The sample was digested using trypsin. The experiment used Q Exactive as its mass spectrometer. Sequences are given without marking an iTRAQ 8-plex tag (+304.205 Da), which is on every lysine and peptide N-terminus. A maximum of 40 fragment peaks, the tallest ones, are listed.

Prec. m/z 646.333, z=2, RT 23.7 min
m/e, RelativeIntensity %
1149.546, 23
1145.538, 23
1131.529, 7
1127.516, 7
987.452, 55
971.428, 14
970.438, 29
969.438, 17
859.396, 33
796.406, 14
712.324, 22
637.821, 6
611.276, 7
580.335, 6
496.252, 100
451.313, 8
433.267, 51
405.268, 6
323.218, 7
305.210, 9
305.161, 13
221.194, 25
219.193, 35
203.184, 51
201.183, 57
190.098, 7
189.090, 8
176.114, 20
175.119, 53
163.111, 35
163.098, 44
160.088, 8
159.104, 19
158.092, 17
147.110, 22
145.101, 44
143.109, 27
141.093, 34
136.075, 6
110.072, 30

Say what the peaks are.
175.12 -> y(1)+ +R, 496.25 -> y(4)+ +SSF, 611.28 -> y(5)+ +D, 712.32 -> y(6)+ +T, 859.40 -> y(7)+ +F, 433.27 -> b(1)+ +Q, 580.34 -> b(2)+ +F, 796.41 -> b(4)+ +TD, 158.09 -> y(1)-NH3+, 305.16 -> y(2)-NH3+, 405.27 -> a(1)+, 637.82 -> precursor-NH3++, 305.21 -> whole tag

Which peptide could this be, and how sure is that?
QFTDSSFR, probability 0.99

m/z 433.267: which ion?
Ion: b(1)+. m/z: 433.267. Corresponds to the first residue (Q), charge 1+.

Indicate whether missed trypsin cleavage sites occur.
No missed cleavages.

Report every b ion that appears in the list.
b1, b2 and b4.

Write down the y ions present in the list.
y1, y4, y5, y6 and y7.